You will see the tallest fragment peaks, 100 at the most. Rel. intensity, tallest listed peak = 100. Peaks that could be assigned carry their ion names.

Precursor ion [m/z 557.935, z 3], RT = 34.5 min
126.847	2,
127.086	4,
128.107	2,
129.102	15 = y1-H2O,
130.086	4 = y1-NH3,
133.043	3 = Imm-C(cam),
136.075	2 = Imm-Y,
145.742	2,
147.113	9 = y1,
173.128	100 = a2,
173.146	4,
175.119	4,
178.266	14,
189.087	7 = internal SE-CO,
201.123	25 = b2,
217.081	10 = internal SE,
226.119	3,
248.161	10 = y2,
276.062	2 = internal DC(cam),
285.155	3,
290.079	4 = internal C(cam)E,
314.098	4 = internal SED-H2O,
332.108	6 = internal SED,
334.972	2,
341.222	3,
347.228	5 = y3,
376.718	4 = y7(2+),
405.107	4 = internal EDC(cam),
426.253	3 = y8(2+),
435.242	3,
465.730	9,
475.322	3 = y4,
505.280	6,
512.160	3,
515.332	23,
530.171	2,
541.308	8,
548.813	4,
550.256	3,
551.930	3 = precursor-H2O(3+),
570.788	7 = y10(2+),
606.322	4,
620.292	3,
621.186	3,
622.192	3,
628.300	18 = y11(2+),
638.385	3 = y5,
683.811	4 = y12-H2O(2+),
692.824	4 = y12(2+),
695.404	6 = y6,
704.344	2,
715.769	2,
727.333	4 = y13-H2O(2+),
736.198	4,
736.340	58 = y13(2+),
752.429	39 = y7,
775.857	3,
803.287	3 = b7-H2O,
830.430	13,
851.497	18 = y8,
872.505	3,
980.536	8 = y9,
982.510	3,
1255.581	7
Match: SLSEDC(cam)EVGGYKVTK
Assignment confidence: 99%
Could also be: none in contention
Modified residues: carbamidomethylation on C6
Elemental formula: C70H114N18O27S
Intensity explained: 72%
Bonds covered: 13 of 14
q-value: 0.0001
From protein: Cytochrome P450 4V2 (Cyp4v2, Q9DBW0)
Location: 401-415
Residues whose order the peaks leave open: S1-L2

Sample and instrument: Sampled organism(s): Mus musculus. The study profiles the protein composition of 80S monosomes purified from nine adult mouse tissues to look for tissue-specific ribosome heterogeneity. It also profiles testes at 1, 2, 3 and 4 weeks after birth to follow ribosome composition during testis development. 80S monosomes isolated; proteins extracted in urea buffer, trypsin digested, desalted on tC18 Sep-Pak; nanoLC (Easy-nLC 1200, PepMap C18 trap and 25 cm analytical column) coupled to Orbitrap Fusion Lumos. The protease used was trypsin. Instrument: Orbitrap Fusion Lumos, HCD.